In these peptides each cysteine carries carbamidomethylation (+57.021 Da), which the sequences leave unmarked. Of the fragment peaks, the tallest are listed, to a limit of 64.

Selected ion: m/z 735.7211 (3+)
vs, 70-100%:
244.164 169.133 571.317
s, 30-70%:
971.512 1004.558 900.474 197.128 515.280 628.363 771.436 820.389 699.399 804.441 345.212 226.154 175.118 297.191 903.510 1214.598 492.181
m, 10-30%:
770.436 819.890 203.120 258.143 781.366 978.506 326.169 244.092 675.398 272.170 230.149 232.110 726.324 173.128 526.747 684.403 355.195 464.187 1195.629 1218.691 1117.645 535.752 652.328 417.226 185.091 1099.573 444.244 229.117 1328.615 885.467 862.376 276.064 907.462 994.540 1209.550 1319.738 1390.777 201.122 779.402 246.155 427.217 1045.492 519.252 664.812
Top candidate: PVETTASEATTLTVETTKPTK
Confidence: firm, 98%
Elemental formula: C94H161N23O37 | Precursor error: -0.4 ppm | Taxon: Sparus aurata | Precursor neutral mass: 2204.141 Da
Fragment assignments: 169.133 a2, 197.128 b2, 230.149 y2-H2O, 326.169 b3, 345.212 y3, 427.217 b4, 675.398 y6, 804.441 y7, 903.510 y8, 1004.558 y9, 1117.645 y10, 1218.691 y11, 1319.738 y12, 1390.777 y13

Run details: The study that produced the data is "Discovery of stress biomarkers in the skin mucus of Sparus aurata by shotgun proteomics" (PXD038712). Taxonomy: Sparus aurata. Conditions of this sample: material: skin mucus; treatment: hypoxia. Digestion of the proteins employed trypsin. Spectra from Q Exactive.